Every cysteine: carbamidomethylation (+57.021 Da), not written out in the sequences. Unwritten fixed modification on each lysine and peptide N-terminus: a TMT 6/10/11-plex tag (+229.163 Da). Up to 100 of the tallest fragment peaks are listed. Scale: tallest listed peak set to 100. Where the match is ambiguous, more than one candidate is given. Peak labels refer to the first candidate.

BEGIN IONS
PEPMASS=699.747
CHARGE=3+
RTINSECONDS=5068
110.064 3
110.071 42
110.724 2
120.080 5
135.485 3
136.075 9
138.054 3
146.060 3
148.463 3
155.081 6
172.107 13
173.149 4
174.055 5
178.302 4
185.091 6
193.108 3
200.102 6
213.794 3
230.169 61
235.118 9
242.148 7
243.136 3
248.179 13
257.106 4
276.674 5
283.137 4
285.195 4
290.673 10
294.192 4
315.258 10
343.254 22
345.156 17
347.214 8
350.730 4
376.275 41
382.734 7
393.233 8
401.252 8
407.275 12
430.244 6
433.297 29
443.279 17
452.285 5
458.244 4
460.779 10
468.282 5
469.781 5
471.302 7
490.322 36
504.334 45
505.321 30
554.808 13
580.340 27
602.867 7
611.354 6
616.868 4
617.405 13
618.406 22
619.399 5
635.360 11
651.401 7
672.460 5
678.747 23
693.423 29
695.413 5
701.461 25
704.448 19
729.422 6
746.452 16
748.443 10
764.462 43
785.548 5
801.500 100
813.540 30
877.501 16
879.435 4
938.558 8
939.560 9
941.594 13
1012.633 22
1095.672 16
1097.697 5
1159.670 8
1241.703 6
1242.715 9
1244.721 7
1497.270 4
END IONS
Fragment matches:
ion	m/z
Imm-H	110.071
Imm-F	120.080
tag ion	230.169
internal-LAG	242.148
a1	315.258
b1	343.254
y1	376.275
y6^2+	401.252
y2	433.297
internal-PLIQ	452.285
y7-18^2+	460.779
y7^2+	469.781
b2	490.322
y3	504.334
y5	704.448
a5	785.548
y6	801.500
b5	813.540
y7	938.558
y7 M+1	939.560
b6	941.594
b7	1012.633
b8-64	1095.672
b8	1159.670
Proposed peptide: LFPLIQAM[Oxidation]HPSLAGK
Match probability: 0.99
Runners-up: none
Modifications: oxidation on M8
Elemental formula: C92[13C]8H163N21[15N]2O23S
Calculated monoisotopic mass: 2096.2222 Da
Explained intensity: 49%
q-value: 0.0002
Protein match: Polyadenylate-binding protein 1 (Pabpc1, P29341)
Species: Mus musculus
Precursor neutral mass: 2096.219 Da

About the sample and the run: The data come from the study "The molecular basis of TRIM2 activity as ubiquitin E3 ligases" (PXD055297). Organisms in this study: Homo sapiens and Mus musculus. Recorded for this sample: method: TMT isobaric labelling, high pH reversed-phase fractionation, nanoLC-MS/MS DDA; fraction: fraction 7. The peptides come from proteins digested with trypsin. Fragmentation used: HCD.